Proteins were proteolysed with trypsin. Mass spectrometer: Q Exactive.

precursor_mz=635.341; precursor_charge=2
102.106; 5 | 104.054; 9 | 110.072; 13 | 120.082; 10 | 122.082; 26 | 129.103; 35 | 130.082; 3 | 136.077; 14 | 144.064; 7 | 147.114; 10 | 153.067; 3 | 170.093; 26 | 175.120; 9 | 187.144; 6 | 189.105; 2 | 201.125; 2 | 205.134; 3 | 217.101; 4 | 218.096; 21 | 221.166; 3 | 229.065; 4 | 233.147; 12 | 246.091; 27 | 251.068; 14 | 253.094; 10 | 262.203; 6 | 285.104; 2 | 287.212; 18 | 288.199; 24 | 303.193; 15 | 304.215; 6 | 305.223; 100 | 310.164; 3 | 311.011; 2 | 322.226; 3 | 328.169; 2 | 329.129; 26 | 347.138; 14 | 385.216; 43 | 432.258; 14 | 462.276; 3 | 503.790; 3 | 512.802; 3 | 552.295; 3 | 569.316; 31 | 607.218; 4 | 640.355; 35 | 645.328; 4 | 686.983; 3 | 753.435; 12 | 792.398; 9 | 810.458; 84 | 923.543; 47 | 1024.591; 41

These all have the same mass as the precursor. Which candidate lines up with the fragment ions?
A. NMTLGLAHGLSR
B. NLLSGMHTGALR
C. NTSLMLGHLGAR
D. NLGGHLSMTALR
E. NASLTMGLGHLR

Answer: A

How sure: 0.99
Fragment ions:
immonium M: 104.054
immonium H: 110.072
y1: 175.120
internal LS: 201.125
a2: 218.096
b2-17: 229.065
b2: 246.091
b3-18: 329.129
b3: 347.138
y4: 432.258
y9^2: 462.276
y10-18^2: 503.790
y10^2: 512.802
y5-17: 552.295
y5: 569.316
y6: 640.355
y7: 753.435
y8: 810.458
y9: 923.543
y10: 1024.591